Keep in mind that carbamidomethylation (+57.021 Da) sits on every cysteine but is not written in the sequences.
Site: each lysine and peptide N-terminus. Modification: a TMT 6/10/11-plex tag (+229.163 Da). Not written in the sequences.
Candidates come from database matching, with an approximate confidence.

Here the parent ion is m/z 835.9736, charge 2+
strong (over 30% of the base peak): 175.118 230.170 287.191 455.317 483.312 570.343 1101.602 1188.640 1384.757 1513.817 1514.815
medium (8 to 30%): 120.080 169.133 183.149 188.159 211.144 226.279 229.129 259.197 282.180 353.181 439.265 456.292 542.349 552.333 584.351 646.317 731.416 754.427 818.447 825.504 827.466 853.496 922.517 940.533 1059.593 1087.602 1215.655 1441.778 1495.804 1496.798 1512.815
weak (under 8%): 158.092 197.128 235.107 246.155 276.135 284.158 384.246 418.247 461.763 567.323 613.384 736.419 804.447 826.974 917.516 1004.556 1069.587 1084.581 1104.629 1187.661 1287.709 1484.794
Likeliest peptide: GPVSPSVSFQPLAR 99%
Mods: only the fixed ones | Molecular formula: C73[13C]4H124N19[15N]O21 | Mass error: -1.7 ppm | Share of listed intensity explained: 75% | From protein: Mitochondrial antiviral-signaling protein (MAVS, Q7Z434) | Observed mass: 1669.933 Da | Order not fixed by the main ion series: P11-L12
Labelled peaks:
120.080	imm F
158.092	y1-NH3
169.133	internal PV-CO
175.118	y1
183.149	internal PL-CO
197.128	internal PV
211.144	internal PL
229.129	y2-NH3
230.170	cleaved tag
235.107	internal SF
246.155	y2
259.197	a1
276.135	internal FQ
282.180	internal PLA
284.158	internal PVS
287.191	b1
384.246	b2
439.265	y4-NH3
455.317	a3
456.292	y4
483.312	b3
542.349	a4
552.333	b4-H2O
567.323	y5-NH3
570.343	b4
584.351	y5
646.317	internal PSVSFQ
731.416	y6
736.419	b6-H2O
754.427	b6
818.447	y7
825.504	a7
826.974	precursor-H2O 2+
827.466	precursor-NH3 2+
853.496	b7
917.516	y8
922.517	b8-H2O
940.533	b8
1004.556	y9
1069.587	b9-H2O
1084.581	y10-NH3
1087.602	b9
1101.602	y10
1187.661	a10
1188.640	y11
1215.655	b10
1287.709	y12
1384.757	y13

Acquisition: Source organism: Homo sapiens. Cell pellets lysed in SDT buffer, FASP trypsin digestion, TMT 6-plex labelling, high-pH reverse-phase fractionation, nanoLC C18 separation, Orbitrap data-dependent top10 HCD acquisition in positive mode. Sample conditions: strain: SaOS-2; material: osteosarcoma cells; tmt mix: MST4 overexpression and empty vector control, three replicates each. Proteins were cut into peptides with trypsin. The fragmentation method was HCD, and the measurements were made on Orbitrap Fusion.